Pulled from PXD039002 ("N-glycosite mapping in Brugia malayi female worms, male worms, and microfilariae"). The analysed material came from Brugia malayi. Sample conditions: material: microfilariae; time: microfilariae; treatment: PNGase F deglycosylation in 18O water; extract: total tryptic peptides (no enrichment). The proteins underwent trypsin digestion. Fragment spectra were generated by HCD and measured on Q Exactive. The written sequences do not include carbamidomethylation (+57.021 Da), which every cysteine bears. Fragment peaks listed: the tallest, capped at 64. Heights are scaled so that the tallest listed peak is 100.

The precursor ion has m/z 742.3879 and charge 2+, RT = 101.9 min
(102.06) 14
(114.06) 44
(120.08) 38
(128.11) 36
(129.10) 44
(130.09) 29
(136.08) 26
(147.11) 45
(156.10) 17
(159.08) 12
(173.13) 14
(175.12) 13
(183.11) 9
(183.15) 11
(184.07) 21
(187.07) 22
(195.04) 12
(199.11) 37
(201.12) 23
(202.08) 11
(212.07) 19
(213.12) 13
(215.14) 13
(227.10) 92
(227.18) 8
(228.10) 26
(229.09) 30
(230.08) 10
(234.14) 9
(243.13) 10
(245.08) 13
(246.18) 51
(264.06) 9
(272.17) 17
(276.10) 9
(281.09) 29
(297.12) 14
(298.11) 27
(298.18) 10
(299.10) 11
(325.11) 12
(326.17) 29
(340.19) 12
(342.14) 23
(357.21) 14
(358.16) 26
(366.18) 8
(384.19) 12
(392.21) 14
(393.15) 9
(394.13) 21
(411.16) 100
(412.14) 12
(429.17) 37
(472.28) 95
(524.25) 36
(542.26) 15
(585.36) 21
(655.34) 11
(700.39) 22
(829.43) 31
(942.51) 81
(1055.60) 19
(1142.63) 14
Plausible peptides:
1) (ac)-ANNSILEDLPEVK (0.99)
Formula: C64H106N16O24; Theoretical neutral mass: 1482.7566 Da; Intensity explained: 73%; Bonds covered: 11 of 12; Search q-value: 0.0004; Protein: Malic enzyme (Bma-men-1.1, A0A4E9FFV8); Position in protein: 2-14
Interpreted peaks: y1+ 147.11; y2+ 246.18; y4+ 472.28; y5+ 585.36; y6+ 700.39; y7+ 829.43; y8+ 942.51; y9+ 1055.60; y10+ 1142.63; b1+ 114.06; b2+ 228.10; b3+ 342.14; b4+ 429.17; b5+ 542.26; b6+ 655.34; y1-H2O+ 129.10; y1-NH3+ 130.09; y3-H2O+ 357.21; b3-NH3+ 325.11; b4-H2O+ 411.16; b4-NH3+ 412.14; b5-H2O+ 524.25; SI-CO internal 173.13; SI-H2O internal 183.11; NS-H2O internal 184.07; PE-CO internal 199.11; SI internal 201.12; NS internal 202.08; LE-CO internal 215.14; PE internal 227.10; IL internal 227.18; NN internal 229.09; LE internal 243.13; ED internal 245.08; DLP internal 326.17; LPE internal 340.19; LED internal 358.16; imm E 102.06